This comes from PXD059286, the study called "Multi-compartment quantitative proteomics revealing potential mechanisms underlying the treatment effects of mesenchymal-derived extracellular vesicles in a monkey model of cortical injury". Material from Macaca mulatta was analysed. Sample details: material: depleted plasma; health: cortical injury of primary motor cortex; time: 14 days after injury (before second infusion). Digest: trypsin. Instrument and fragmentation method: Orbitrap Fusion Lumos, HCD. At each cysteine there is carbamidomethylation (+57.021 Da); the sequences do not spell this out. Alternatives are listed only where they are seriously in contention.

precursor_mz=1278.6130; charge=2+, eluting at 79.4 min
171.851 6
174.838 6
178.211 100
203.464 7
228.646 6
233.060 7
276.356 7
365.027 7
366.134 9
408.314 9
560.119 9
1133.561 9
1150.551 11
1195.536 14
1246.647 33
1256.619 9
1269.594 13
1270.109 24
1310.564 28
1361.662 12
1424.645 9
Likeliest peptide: KEAESFMRTDDIGTASGWGLTQR
P(correct): 60%
Could also be: none
Neutral mass: 2555.211 Da
Fragment ions: y(11) at 1133.56 | b(10) at 1195.54 | y(12) at 1246.65 | p-H2O++ at 1269.59 | p-NH3++ at 1270.11 | b(11) at 1310.56 | y(13) at 1361.66